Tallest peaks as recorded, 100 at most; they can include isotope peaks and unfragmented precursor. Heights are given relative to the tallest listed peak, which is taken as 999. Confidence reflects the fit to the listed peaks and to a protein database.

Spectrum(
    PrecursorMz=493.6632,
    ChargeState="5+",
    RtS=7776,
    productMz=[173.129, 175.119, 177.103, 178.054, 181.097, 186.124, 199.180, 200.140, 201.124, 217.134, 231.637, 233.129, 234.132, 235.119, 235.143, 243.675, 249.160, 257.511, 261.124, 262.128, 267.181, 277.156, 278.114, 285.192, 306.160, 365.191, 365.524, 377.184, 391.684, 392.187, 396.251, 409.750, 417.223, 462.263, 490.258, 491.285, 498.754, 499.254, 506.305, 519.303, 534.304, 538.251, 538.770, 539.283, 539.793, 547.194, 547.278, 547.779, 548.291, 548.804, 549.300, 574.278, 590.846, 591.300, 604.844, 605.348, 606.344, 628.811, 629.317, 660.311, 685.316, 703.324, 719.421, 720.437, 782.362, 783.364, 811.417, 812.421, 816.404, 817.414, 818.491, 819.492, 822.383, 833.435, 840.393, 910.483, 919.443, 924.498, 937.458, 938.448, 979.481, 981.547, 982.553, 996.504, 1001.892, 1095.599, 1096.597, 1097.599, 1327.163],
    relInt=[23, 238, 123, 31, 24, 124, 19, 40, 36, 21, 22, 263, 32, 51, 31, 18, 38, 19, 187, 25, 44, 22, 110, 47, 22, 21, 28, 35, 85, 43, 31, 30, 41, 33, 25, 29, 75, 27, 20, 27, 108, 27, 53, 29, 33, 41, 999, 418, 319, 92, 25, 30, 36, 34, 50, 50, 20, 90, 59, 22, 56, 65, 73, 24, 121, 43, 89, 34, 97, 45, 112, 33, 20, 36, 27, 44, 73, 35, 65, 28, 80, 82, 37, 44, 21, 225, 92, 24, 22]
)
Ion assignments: y1 +R = 175.119, y3 +MR = 462.263, y3²⁺ = 231.637, y4 +E = 591.300, y6 +LE = 833.435, y6²⁺ = 417.223, y7 +Y = 996.504, y7²⁺ = 498.754, y8²⁺ +P = 547.278, y8³⁺ = 365.191, y9²⁺ +Y = 628.811, b2 +GK = 186.124, b3 +V = 285.192, b5 +PH = 519.303, b6 +S = 606.344, b7 +L = 719.421, b8 +V = 818.491, b8²⁺ = 409.750, b9 +Y = 981.547, b9²⁺ = 491.285, b10 +N = 1095.599, b10²⁺ = 548.291, b11²⁺ +I = 604.844, y4-NH3 = 574.278, y5-NH3 = 703.324, y6-NH3 = 816.404, y7-NH3 = 979.481, y8-NH3²⁺ = 538.770, b3-H2O = 267.181, b10-NH3²⁺ = 539.793, p-NH3⁵⁺ = 490.258, internal SL-CO = 173.129, internal SL = 201.124, internal YP-CO = 233.129, internal PH = 235.119, internal IY-CO = 249.160, internal YP = 261.124, internal IY = 277.156, internal YN = 278.114, internal VYN = 377.184, internal PHSLV = 534.304, internal YP-CO iso1 = 234.132, internal YP iso1 = 262.128, y8³⁺ iso1 = 365.524, y7²⁺ iso1 = 499.254, y8²⁺ iso1 = 547.779, b11²⁺ iso1 = 605.348, y9²⁺ iso1 = 629.317, y6-NH3 iso1 = 817.414, b8 iso1 = 819.492, b9 iso1 = 982.553, b10 iso1 = 1096.597, b10 iso2 = 1097.599
Likeliest peptide: GKVPHSLVYNIYPYLEEMRR - 99%
Chemical formula: C113H174N30O30S; Mass error: +2.6 ppm; Intensity explained: 77%; Backbone bonds with an ion: 15 of 19; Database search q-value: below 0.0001; Taxon: Leishmania tarentolae

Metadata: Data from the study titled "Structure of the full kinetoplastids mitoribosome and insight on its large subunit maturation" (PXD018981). Species listed for the study: Leishmania tarentolae and Trypanosoma cruzi cruzi. Protein cleavage by trypsin. The peptide ions were fragmented by HCD; the mass spectrometer was Q Exactive.